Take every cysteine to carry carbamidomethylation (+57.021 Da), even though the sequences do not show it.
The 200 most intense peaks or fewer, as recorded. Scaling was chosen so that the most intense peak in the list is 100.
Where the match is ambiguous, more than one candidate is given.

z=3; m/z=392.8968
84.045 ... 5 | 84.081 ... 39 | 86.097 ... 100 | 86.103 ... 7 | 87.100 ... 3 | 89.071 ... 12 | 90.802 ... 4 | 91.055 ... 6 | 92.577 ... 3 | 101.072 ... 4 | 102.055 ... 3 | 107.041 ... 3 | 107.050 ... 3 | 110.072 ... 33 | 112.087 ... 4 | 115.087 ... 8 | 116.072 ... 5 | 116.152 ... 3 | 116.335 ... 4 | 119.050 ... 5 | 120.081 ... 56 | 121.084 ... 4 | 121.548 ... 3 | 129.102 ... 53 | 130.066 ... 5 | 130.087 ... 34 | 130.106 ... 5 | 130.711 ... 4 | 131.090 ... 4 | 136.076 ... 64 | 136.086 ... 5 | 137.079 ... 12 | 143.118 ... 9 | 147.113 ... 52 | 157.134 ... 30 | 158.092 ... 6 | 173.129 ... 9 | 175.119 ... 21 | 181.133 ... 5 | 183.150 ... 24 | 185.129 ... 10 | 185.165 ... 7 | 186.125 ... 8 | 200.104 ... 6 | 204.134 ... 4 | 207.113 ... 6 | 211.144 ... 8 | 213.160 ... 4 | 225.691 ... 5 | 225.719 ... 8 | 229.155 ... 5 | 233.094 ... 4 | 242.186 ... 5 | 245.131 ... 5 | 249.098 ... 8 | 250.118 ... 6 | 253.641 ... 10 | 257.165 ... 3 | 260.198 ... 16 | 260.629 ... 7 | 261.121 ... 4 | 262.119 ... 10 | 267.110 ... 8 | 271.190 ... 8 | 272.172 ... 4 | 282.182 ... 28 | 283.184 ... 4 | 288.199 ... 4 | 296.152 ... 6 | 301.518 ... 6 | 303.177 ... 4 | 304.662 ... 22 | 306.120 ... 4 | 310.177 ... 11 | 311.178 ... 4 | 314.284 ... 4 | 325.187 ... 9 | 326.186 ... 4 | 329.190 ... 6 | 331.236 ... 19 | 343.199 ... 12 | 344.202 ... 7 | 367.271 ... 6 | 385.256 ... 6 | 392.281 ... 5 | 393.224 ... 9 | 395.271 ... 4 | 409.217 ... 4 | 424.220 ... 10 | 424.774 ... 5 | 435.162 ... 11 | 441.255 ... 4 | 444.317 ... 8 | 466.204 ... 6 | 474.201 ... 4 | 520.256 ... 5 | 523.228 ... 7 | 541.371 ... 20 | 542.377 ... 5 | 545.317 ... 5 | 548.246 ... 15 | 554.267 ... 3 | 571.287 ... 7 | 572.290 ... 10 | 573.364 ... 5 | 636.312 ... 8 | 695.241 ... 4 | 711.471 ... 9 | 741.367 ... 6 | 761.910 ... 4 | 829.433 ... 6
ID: AQEHGLPIAIK
Confidence in the match: 99%
Mods: none | Share of listed intensity explained: 43% | Backbone bonds with an ion: 9 of 10 | Taxon: Streptomyces peucetius
What each peak is: immonium E-18 (84.045) | immonium K-17 (84.081) | immonium L/I (86.097) | immonium L/I+i (87.100) | immonium Q (101.072) | immonium E (102.055) | immonium H (110.072) | y1-18 (129.102) | y1-17 (130.087) | y1-18+i (130.106) | y1-17+i (131.090) | y1 (147.113) | b2 (200.104) | y2-18 (242.186) | y2 (260.198) | b5(2+) (262.119) | y5(2+) (271.190) | int(PIA) (282.182) | int(PIA)+i (283.184) | y3 (331.236) | y8(2+) (424.774) | y4 (444.317) | b4 (466.204) | b5 (523.228) | y5 (541.371) | y5+i (542.377) | b6 (636.312) | y7 (711.471) | b8-17 (829.433)

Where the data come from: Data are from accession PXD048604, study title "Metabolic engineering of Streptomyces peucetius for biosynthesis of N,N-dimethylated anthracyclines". Source species: Streptomyces peucetius subsp. caesius. Digestion protease: trypsin. Setup: Q Exactive HF, HCD.